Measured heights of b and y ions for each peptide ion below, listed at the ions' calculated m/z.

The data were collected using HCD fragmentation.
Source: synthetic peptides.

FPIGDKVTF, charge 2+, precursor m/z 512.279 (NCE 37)
166.086	86	y1
245.128	77	b2
267.134	72	y2
358.213	5	b3
415.234	12	b4
429.740	7	b8²⁺
438.745	58	y8²⁺
494.297	16	y4
530.261	12	b5
609.324	8	y5
658.356	18	b6
666.346	100	y6
757.424	6	b7
779.430	54	y7
858.472	3	b8
876.483	15	y8

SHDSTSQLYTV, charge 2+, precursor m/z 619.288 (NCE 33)
110.071	2	immonium H
118.086	11	y1
219.134	89	y2
225.098	34	b2
308.122	1	b6²⁺
340.125	17	b3
372.151	7	b7²⁺
382.197	5	y3
427.157	9	b4
428.693	7	b8²⁺
528.205	16	b5
560.749	6	b10²⁺
615.237	14	b6
743.295	94	b7
856.380	100	b8
1019.443	20	b9
1120.491	2	b10

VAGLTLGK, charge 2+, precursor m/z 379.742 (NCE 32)
147.113	23	y1
171.113	75	b2
204.134	96	y2
228.134	21	b3
266.179	1	y5²⁺
317.218	82	y3
341.218	2	b4
418.266	61	y4
442.266	4	b5
531.350	10	y5
588.372	100	y6
659.409	99	y7

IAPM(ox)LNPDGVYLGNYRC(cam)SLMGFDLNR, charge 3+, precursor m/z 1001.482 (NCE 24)
175.119	1	y1
185.128	6	b2
282.181	1	b3
402.246	8	y3
429.217	6	b4
542.301	6	b5
656.344	11	b6
721.363	2	y6
851.893	6	y14²⁺
852.403	5	y7
908.435	6	y15²⁺
989.967	11	y16²⁺
1039.501	2	y17²⁺
1068.012	19	y18²⁺
1125.525	4	y19²⁺
1174.052	100	y20²⁺
1212.550	1	y10
1231.073	28	y21²⁺
1287.615	28	y22²⁺
1361.133	4	y23²⁺
1409.659	11	y24²⁺

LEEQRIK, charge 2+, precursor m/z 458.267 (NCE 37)
147.113	57	y1
243.134	3	b2
260.197	18	y2
656.336	100	b5
769.420	4	b6

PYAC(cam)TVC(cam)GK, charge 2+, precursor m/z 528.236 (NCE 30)
147.113	4	y1
204.134	9	y2
261.123	34	b2
332.160	12	b3
362.659	1	y6²⁺
364.165	26	y3
463.233	7	y4
479.710	3	y8²⁺
492.191	4	b4
564.281	12	y5
593.239	2	b5
692.307	2	b6
724.312	28	y6
795.349	100	y7
958.412	53	y8

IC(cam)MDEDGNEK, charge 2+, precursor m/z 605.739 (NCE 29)
147.113	11	y1
274.122	47	b2
276.155	4	y2
447.220	18	y4
549.197	27	y9²⁺
562.247	9	y5
691.289	16	y6
806.316	50	y7
937.357	100	y8
1097.387	48	y9

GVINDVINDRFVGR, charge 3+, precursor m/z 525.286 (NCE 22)
157.097	15	b2
175.119	1	y1
270.181	9	b3
317.693	1	y5²⁺
375.206	1	y6²⁺
384.224	1	b4
432.228	4	y7²⁺
478.277	1	y4
488.770	17	y8²⁺
499.251	1	b5
538.304	14	y9²⁺
595.817	29	y10²⁺
598.320	1	b6
652.839	100	y11²⁺
700.370	1	b13²⁺
709.381	81	y12²⁺
711.404	1	b7